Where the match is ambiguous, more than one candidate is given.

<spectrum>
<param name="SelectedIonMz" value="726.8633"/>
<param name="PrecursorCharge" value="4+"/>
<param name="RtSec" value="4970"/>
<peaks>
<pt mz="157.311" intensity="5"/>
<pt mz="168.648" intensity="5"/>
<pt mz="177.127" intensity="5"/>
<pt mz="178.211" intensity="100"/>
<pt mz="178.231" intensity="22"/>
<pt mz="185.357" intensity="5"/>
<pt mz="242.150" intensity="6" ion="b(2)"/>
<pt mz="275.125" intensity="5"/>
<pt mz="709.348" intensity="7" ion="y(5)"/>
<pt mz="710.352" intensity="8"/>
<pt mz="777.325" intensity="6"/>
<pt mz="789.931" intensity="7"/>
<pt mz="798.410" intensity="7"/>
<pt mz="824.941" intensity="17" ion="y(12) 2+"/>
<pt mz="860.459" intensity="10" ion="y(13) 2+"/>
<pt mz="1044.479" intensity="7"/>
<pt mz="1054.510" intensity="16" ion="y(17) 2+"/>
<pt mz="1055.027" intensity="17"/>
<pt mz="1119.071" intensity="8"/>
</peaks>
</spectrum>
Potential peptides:
  LQGQLEQGDDTAAERLEK(+114.04)VYEELR (prob. 0.60)
  anything else (prob. 0.40)
Observed mass: 2903.424 Da

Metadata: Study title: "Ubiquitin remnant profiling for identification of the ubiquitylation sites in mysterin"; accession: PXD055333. The sample analysed here came from Homo sapiens. Sample conditions: strain: HEK293T; material: cells; extract: K-ε-GG ubiquitin remnant peptide enrichment. Enzyme used for proteolysis: trypsin. Fragmentation by HCD; spectra measured on Orbitrap Fusion Lumos.